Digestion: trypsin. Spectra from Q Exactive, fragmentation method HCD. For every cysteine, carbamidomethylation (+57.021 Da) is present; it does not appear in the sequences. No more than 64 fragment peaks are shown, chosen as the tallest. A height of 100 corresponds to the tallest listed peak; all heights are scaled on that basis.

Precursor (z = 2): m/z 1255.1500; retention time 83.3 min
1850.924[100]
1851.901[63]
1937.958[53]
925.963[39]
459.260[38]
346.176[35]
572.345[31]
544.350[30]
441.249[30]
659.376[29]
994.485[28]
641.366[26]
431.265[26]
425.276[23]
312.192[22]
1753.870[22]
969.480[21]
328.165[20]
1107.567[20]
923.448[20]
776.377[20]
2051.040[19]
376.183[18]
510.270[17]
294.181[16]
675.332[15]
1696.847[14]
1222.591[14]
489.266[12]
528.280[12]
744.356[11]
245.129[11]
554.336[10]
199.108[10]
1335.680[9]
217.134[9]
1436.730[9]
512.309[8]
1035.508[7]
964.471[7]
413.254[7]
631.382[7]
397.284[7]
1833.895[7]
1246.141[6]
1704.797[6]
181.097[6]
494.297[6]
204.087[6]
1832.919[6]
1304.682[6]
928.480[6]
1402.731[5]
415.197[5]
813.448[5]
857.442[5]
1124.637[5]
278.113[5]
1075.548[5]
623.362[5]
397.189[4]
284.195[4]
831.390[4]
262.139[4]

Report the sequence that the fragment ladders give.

Precursor record: m/z 1255.1500 | charge 2+ | neutral mass 2508.285 Da.

y series, read from the C-terminus, starting from water plus a proton (19.018):
y2 262.139: +243.121 = a gap that could be D + K, or R + S
y3 376.183: +114.044 = N
y4 489.266: +113.083 = L/I
y ion 675.332: +186.066 = a gap that could be W, or A + D, or E + G
y ion 776.377: +101.045 = T
y ion 923.448: +147.071 = F
y ion 994.485: +71.037 = A
y ion 1107.567: +113.082 = L/I
y ion 1222.591: +115.024 = D
y ion 1335.680: +113.089 = L/I
y ion 1436.730: +101.050 = T
y ion 1696.847: +260.117 = a gap that could be L/I + M(+15.99), or P + Y
y ion 1753.870: +57.023 = G
y ion 1850.924: +97.054 = P
y ion 1937.958: +87.034 = S
y ion 2051.040: +113.082 = L/I
Going from the last y ion to the whole peptide (MH+): 458.25 = an unread stretch

In the b series, reading runs from the N-terminus and begins at a proton (1.007):
b2 245.129: +244.122 = a gap that could be F + P, or L/I + M
b3 346.176: +101.047 = T
b4 459.260: +113.084 = L/I
b5 572.345: +113.085 = L/I
b6 659.376: +87.031 = S
b8 813.448: +154.072 = a gap that could be G + P
b ion 1402.731: +589.283 = an unread stretch

Combined: [244.122]TLLSPG[260.117]TLDLAFT[186.066]LN[243.121]. These steps give only the mass of each gap. Read L as L or I.

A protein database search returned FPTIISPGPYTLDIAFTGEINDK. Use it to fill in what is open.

FP accounts for the 244.122 gap (calc. 244.121).
PY accounts for the 260.117 gap (calc. 260.116).
GE accounts for the 186.066 gap (calc. 186.064).
DK accounts for the 243.121 gap (calc. 243.122).
Calculated mass 2508.279 Da; observed 2508.285 Da.

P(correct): 99%
Fragment assignments: 181.10 [int(PT-18)] | 199.11 [int(PT)] | 217.13 [a2] | 245.13 [b2] | 262.14 [y2] | 294.18 [int(PTI-18)] | 312.19 [int(PTI)] | 328.17 [b3-18] | 346.18 [b3] | 376.18 [y3] | 415.20 [int(PGPY)] | 425.28 [int(PTII)] | 431.27 [a4] | 441.25 [b4-18] | 459.26 [b4] | 489.27 [y4] | 512.31 [int(PTIIS)] | 544.35 [a5] | 554.34 [b5-18] | 572.35 [b5] | 631.38 [a6] | 641.37 [b6-18] | 659.38 [b6] | 675.33 [y6] | 776.38 [y7] | 813.45 [b8] | 923.45 [y8] | 925.96 [y17^2] | 969.48 [y18^2] | 994.49 [y9] | 1107.57 [y10] | 1222.59 [y11] | 1246.14 [precursor-18^2] | 1335.68 [y12] | 1402.73 [b13] | 1436.73 [y13] | 1696.85 [y15] | 1753.87 [y16] | 1832.92 [y17-18] | 1833.90 [y17-17] | 1850.92 [y17] | 1937.96 [y18] | 2051.04 [y19]